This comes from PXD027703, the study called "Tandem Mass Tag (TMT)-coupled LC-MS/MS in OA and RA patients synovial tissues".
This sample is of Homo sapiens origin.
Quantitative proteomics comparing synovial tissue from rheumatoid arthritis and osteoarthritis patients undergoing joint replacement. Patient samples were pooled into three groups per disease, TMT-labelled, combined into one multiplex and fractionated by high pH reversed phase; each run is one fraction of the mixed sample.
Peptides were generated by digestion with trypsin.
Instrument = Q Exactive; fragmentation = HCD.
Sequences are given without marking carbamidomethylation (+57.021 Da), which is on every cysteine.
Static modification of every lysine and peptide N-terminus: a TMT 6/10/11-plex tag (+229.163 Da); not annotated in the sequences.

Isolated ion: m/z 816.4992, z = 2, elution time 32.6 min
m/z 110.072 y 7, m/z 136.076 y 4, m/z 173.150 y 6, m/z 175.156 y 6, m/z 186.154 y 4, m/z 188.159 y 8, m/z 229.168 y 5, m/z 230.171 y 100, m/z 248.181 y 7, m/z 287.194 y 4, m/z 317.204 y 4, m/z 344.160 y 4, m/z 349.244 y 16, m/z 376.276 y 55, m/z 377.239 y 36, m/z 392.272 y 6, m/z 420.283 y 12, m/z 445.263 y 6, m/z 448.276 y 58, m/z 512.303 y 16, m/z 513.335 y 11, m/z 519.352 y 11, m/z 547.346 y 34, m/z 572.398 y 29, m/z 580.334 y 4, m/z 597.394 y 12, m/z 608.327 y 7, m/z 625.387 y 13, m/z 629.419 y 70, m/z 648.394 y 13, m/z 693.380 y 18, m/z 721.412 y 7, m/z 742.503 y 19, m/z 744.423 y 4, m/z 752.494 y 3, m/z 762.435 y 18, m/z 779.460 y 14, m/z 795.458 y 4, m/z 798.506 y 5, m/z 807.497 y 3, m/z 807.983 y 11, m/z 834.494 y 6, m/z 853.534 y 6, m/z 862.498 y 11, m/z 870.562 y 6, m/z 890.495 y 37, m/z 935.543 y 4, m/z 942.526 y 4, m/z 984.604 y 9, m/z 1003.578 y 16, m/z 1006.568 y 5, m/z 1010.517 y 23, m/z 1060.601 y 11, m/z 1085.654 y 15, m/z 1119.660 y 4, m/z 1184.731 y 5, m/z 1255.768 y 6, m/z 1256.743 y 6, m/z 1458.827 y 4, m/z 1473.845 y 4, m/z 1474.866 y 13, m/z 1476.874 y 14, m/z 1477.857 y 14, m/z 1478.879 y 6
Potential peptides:
  FAVTNQIGPVK (99%)
PTMs: only the fixed ones
Formula: C70[13C]8H128N16[15N]2O19
Cleavages seen: 9 of 10
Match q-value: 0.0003
Measured neutral mass: 1630.984 Da
Stretches of unproven order: P9-V10
Ions assigned:
mz,ion
376.276,y1
572.398,y3
629.419,y4
742.503,y5
870.562,y6
984.604,y7
1085.654,y8
1184.731,y9
1255.768,y10
377.239,b1
448.276,b2
547.346,b3
648.394,b4
762.435,b5
890.495,b6
1003.578,b7
1060.601,b8
853.534,y6-NH3
744.423,b5-H2O
349.244,a1
420.283,a2
519.352,a3
862.498,a6
807.497,p-H2O^2
807.983,p-NH3^2
344.160,int(TNQ)
230.171,tag ion